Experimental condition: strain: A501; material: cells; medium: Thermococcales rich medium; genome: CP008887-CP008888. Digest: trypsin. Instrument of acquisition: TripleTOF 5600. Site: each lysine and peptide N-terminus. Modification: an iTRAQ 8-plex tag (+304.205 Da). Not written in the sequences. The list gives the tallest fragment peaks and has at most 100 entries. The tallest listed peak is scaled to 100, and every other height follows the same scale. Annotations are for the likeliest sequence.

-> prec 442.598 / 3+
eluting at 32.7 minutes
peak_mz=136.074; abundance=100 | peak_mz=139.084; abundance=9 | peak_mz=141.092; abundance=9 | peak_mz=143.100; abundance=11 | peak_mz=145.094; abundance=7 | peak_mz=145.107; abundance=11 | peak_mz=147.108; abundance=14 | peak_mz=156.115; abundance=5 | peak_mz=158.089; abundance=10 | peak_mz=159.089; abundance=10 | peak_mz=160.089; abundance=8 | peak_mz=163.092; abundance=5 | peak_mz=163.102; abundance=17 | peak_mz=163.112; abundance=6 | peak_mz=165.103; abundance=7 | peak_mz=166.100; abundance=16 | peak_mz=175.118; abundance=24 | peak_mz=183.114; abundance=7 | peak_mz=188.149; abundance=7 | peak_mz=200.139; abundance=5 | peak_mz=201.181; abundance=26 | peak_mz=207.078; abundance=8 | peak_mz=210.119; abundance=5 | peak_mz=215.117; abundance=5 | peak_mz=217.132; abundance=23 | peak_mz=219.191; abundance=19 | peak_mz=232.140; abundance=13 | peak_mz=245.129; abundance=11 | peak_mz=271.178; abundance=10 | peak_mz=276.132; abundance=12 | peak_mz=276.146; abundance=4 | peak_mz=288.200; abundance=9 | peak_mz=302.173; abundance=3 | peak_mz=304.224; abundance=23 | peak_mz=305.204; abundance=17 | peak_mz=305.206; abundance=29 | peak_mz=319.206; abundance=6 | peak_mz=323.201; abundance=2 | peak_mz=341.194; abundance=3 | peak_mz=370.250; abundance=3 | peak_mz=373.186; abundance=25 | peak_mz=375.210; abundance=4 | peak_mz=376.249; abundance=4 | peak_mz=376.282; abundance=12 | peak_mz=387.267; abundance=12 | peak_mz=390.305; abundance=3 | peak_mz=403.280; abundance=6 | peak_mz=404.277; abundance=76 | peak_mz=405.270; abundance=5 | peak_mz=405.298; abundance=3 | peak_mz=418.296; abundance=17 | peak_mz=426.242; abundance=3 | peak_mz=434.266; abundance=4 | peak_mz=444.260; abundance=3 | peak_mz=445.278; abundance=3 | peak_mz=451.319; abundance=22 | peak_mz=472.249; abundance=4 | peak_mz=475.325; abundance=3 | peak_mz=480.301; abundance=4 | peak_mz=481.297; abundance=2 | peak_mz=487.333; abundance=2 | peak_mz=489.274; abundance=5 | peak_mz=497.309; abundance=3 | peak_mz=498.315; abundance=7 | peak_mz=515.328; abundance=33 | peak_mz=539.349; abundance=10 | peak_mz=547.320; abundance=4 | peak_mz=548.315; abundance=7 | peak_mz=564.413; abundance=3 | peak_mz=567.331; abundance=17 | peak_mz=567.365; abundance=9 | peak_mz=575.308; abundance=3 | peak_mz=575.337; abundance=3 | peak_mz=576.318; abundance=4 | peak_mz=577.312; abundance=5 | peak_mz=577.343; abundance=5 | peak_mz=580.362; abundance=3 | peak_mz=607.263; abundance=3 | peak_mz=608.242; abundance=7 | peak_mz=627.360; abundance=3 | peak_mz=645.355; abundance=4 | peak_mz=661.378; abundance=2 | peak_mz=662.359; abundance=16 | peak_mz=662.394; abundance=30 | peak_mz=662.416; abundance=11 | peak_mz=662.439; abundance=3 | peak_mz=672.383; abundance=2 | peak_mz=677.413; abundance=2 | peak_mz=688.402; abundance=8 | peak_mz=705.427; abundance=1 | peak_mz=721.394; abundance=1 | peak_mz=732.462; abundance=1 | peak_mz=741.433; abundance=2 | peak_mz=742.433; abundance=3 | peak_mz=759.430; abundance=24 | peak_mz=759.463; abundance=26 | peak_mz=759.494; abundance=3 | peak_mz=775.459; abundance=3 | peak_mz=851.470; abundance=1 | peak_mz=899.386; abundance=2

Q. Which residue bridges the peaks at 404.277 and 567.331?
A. The gap amounts to 163.054; the matching residue is tyrosine (Y) at residue mass 163.063.

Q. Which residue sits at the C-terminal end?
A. R, arginine.

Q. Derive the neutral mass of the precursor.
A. It is 1324.772 Da, since (m/z − 1.00728) × 3 gives that value.

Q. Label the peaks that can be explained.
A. 136.074 [imm(Y)] | 158.089 [y(1)-17] | 175.118 [y(1)] | 271.178 [y(2)-17] | 288.200 [y(2)] | 370.250 [y(3)-17] | 373.186 [int(PFQ)] | 376.282 [a(1)] | 387.267 [y(3)] | 404.277 [b(1)] | 472.249 [int(PFQV)] | 515.328 [y(4)] | 539.349 [a(2)] | 567.331 [b(2)] | 645.355 [y(5)-17] | 662.394 [y(5)] | 742.433 [y(6)-17] | 759.463 [y(6)]

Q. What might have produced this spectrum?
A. VYPFQVLR (confidence 99%)

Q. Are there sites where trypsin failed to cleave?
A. Missed cleavages: none.

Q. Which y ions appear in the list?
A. y1, y2, y3, y4, y5 and y6.